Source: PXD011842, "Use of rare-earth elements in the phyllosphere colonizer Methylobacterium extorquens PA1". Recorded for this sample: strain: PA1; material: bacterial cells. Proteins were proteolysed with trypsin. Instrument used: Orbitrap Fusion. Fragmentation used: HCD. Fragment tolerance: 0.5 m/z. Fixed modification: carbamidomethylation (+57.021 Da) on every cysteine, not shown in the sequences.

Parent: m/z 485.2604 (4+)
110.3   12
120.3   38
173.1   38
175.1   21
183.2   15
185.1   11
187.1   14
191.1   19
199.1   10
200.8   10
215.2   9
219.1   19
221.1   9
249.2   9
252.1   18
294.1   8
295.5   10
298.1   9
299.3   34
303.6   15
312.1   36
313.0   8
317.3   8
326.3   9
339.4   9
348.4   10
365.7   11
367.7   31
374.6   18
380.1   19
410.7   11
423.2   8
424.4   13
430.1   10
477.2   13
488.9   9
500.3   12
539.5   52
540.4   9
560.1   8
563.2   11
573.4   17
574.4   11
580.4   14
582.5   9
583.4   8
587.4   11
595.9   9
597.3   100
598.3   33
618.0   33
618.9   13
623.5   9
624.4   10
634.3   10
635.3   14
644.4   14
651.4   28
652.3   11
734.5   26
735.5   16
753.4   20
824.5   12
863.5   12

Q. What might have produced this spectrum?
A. SLNHQAPLTIEHPPVER
Conf.: 0.99

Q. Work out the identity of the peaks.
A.
- y1, 175.1
- y4, 500.3
- y5, 597.3
- y5++, 299.3
- y6, 734.5
- y6++, 367.7
- y7, 863.5
- y8++, 488.9
- y9++, 539.5
- y10++, 595.9
- y11++, 644.4
- y16+++, 618.0
- b6, 651.4
- b2-H2O, 183.2
- b6-NH3, 634.3
- b6-H2O++, 317.3
- a2, 173.1
- a6, 623.5
- b6++ or y8+++, 326.3
- H immonium, 110.3
- y5 iso1, 598.3
- b6 iso1, 652.3
- y6 iso1, 735.5

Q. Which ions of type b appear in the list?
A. b6.

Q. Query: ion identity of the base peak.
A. m/z 597.3 = y5; the last 5 residues (PPVER), charge 1+.

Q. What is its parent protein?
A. Lipoprotein (KEC54_03275, A0AAX3WGZ6), residues 47 to 63; the same sequence is also encoded elsewhere (other genes: 2).